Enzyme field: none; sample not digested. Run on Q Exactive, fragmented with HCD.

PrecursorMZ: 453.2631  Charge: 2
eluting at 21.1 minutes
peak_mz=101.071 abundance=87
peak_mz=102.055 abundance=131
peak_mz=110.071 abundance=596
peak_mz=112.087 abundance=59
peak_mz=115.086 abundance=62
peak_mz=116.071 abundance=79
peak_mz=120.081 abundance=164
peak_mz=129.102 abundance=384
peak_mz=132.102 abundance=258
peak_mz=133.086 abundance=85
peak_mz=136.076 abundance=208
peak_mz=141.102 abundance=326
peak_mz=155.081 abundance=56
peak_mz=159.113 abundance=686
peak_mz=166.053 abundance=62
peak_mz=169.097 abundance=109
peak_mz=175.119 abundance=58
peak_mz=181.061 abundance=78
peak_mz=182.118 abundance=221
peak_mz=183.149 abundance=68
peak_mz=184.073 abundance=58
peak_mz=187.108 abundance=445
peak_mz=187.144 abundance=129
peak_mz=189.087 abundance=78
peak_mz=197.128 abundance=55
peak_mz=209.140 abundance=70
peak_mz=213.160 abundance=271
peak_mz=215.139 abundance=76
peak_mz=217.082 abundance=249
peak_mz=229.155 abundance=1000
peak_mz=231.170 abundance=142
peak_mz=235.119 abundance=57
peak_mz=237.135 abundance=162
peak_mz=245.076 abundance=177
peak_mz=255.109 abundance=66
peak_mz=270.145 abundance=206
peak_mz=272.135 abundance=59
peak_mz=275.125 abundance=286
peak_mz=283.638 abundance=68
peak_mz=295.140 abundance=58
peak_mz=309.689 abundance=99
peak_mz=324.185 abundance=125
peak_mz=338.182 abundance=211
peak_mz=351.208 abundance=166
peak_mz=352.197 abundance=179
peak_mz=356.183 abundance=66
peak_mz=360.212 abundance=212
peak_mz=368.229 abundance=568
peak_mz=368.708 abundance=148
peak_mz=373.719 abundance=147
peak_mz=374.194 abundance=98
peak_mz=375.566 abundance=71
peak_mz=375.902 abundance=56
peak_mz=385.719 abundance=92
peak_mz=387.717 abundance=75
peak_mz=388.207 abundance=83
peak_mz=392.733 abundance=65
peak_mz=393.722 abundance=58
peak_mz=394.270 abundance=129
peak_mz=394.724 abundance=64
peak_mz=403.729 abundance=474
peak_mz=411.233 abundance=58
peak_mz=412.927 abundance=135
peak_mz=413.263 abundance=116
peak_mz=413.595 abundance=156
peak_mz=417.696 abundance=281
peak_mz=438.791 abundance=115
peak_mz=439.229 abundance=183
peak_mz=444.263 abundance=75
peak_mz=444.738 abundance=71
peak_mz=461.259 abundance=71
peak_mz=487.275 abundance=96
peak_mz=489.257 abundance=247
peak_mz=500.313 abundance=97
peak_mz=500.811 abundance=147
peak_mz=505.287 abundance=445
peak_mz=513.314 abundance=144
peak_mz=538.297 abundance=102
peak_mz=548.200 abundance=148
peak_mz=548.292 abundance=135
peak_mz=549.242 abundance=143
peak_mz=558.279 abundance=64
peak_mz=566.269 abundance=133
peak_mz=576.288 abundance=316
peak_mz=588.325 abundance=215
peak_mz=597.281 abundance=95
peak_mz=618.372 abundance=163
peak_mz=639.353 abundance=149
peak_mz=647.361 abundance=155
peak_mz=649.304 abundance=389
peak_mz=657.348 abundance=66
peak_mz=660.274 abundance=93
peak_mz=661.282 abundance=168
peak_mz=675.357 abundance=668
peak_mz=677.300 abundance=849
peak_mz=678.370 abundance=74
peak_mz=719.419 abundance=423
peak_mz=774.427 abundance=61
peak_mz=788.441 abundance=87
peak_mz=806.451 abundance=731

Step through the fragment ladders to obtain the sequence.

With m/z 453.2631 and charge 2+, the precursor has a neutral mass of 904.512 Da.

y ladder (C-terminus first), start = water + proton (19.018):
y1 132.102: +113.084 = L/I
y2 231.170: +99.068 = V
y3 368.229: +137.059 = H
y4 505.287: +137.058 = H
y5 618.372: +113.085 = L/I
y6 719.419: +101.047 = T
y7 806.451: +87.032 = S
From the last y ion to the intact peptide (MH+): 99.07 = V

b series, N-terminal residue first, counted from a proton (1.007):
b2 187.108: +186.101 = perhaps S + V (order unknown)
b 538.297: +351.189 = a gap of unknown composition
b 675.357: +137.060 = H
b 774.427: +99.070 = V
End of the b ladder to MH+ - H2O: 113.08 = L/I

The matched sequence, VSTLHHVL, has a theoretical mass of 904.513 Da. The ladders do not distinguish L from I.

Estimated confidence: 99%
Annotation: immonium H = 110.071; y1 = 132.102; a2 = 159.113; b2-H2O = 169.097; b2 = 187.108; y2-H2O = 213.160; y2 = 231.170; b3-H2O = 270.145; y5++ = 309.689; b6++ = 338.182; y6-H2O++ = 351.208; internal-TLH = 352.197; y6++ = 360.212; y3 = 368.229; internal-HHV = 374.194; b7++ = 387.717; internal-LHH = 388.207; y7-H2O++ = 394.724; y7++ = 403.729; internal-STLH = 439.229; precursor-H2O++ = 444.263; y4-H2O = 487.275; internal-TLHH = 489.257; y4 = 505.287; b5 = 538.297; y5 = 618.372; a6 = 647.361; b6-H2O = 657.348; b6 = 675.357; y6 = 719.419; b7 = 774.427; y7-H2O = 788.441; y7 = 806.451